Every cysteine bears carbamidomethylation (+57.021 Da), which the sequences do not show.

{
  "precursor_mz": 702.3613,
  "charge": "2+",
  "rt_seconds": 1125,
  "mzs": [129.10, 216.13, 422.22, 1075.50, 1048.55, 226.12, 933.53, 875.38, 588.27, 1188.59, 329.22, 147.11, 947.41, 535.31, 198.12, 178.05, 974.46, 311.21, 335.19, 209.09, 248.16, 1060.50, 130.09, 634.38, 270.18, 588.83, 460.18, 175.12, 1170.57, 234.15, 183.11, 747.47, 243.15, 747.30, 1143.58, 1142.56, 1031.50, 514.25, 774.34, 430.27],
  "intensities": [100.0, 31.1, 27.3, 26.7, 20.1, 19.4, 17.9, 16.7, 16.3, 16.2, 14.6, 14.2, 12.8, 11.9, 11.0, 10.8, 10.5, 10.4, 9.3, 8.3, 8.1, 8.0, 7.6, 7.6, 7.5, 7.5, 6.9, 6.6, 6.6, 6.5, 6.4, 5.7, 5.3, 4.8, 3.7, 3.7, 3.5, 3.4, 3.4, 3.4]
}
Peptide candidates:
1. SKITVTADGQFSK + a sodium ion in place of a proton (+21.982 Da) (site open), probability 90%
Neutral mass: 1402.708 Da
Fragment matches: 129.10 is y1-H2O, 130.09 is y1-NH3, 147.11 is y1, 198.12 is b2-H2O, 216.13 is b2, 234.15 is y2, 311.21 is b3-H2O, 329.22 is b3, 430.27 is b4, 774.34 is y7, 875.38 is y8, 974.46 is y9, 1075.50 is y10, 1170.57 is b11, 1188.59 is y11

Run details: organism=Arabidopsis thaliana. Experimental condition: material: seedlings, 3 days old; strain: Col-0; genotype: pACTIN2::FLAG-eL18y transgenic; extract: anti-FLAG immunoprecipitate; method: in-gel digest, nanoLC-MS/MS Q Exactive. Enzyme used for proteolysis: trypsin. Fragment ions were generated by HCD.